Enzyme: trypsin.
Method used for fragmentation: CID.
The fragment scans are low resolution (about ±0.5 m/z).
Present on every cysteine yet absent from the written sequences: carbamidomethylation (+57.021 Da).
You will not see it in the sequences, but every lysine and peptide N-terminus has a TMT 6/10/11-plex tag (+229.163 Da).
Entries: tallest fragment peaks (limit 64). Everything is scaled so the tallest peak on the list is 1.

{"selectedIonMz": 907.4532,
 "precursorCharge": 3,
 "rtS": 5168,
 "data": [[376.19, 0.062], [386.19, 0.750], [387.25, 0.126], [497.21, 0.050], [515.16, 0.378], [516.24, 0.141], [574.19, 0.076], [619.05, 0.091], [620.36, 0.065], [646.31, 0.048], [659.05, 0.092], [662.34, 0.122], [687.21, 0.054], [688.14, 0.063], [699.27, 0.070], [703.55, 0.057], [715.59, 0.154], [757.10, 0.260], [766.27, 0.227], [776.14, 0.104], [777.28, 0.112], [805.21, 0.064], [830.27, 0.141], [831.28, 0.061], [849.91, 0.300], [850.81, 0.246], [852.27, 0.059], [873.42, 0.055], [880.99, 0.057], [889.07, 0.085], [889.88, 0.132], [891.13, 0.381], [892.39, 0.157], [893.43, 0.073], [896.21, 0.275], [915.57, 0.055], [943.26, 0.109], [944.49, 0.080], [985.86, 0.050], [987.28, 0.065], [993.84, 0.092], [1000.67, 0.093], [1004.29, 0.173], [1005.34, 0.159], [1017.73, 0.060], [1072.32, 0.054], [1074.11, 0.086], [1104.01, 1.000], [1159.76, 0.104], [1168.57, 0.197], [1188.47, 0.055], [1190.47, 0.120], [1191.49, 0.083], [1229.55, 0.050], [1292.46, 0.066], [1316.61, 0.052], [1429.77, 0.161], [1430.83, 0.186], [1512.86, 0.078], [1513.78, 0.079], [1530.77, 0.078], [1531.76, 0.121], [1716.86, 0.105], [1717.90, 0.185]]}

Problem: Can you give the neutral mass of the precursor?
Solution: Take the m/z, subtract 1.00728, multiply what remains by 3, and you get 2719.338 Da.

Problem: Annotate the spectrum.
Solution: 386.19 is y3, 515.16 is y4, 662.34 is y5, 776.14 is y6, 891.13 is y7, 1004.29 is y8, 1190.47 is y9, 646.31 is y10++, 889.88 is y14++, 699.27 is b5, 830.27 is b6, 943.26 is b7, 1072.32 is b8, 1316.61 is b10, 659.05 is b10++, 1429.77 is b11, 715.59 is b11++, 1530.77 is b12, 766.27 is b12++, 1716.86 is b13, 1104.01 is b17++, 1168.57 is b18++, 497.21 is y4-H2O, 873.42 is y7-H2O, 987.28 is y8-NH3, 757.10 is b12-H2O++, 849.91 is b13-H2O++, 387.25 is y3 M+1, 516.24 is y4 M+1, 831.28 is b6 M+1, 1191.49 is y9 M+1

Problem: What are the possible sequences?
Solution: ISPATMLEDEITWLDNFEPNR
Confidence: 0.99

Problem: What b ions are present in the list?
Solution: b5, b6, b7, b8, b10, b11, b12, b13, b17 and b18.